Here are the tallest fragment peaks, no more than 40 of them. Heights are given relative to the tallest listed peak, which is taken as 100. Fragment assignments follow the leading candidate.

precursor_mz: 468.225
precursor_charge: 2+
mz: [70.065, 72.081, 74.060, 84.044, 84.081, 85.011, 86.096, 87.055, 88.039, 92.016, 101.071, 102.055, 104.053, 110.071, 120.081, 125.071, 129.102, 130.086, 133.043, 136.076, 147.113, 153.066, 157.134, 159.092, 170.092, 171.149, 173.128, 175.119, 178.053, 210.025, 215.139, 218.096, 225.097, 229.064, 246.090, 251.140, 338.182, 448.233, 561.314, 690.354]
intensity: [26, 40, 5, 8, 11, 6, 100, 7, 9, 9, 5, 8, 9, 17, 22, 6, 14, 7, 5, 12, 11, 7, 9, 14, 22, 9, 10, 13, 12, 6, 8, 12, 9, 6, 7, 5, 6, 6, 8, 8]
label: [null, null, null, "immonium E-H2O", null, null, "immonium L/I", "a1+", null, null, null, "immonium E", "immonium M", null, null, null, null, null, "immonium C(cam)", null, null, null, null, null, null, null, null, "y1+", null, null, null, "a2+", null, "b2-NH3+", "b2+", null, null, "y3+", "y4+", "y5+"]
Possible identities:
1) NMEILC(+57.02)R | 65%

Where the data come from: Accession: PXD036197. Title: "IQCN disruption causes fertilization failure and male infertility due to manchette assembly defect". Species: Mus musculus. Protease for the digest: trypsin. Spectrometer: Q Exactive HF. The peak lists were processed by MaxQuant, which moves fragments of known charge to their 1+ m/z.